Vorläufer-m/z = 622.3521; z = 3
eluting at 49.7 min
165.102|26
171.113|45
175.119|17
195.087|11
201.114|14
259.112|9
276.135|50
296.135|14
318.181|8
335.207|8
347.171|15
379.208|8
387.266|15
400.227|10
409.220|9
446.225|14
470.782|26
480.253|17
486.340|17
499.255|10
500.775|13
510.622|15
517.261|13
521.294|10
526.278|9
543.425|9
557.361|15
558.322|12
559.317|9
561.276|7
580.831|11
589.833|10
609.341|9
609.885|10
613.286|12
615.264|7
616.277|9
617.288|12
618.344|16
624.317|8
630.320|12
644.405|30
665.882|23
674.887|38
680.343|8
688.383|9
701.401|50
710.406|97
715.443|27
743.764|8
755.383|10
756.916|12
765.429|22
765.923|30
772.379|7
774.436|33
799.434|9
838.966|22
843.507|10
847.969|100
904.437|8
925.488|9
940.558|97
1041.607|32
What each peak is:
ion	m/z
y1 +R	175.12
y4 +VVI	486.34
y6 +SA	644.41
y7 +A	715.44
y8 +Q	843.51
y9 +P	940.56
y9++	470.78
y10 +T	1041.61
y11++ +H	589.83
y12++ +G	618.34
y13++ +L	674.89
y14++ +A	710.41
y15++ +Q	774.44
y16++ +F	847.97
b2 +AV	171.11
b3 +F	318.18
b9	925.49
y11-H2O++	580.83
y12-H2O++	609.34
y13-H2O++	665.88
y14-H2O++	701.40
y15-H2O++	765.43
y15-NH3++	765.92
y16-H2O++	838.97
GH internal	195.09
FQ internal	276.14
GHT internal	296.14
FQA internal	347.17
ALGH internal	379.21
LGHT internal	409.22
Call: AVFQALGHTPQASAVVIR, probability 99%
Mods: none; Molecular formula: C84H137N25O23; Calculated mass: 1864.0319 Da; Share of listed intensity explained: 70%; Cleavages seen: 13 of 17; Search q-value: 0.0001; Source protein: Transmembrane protein (TGME49_212300, S8G5E3)

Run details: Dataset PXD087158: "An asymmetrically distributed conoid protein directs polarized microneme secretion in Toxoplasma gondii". Species: Toxoplasma gondii ME49. Biotinylated proteins enriched on streptavidin magnetic beads, separated by SDS-PAGE, in-gel reduced, alkylated and trypsin-digested; peptides analysed by LC-MS/MS on Orbitrap Astral and Orbitrap Eclipse. The sample: extract: streptavidin enrichment of biotinylated proteins, in-gel tryptic digest. Peptides were generated by digestion with trypsin.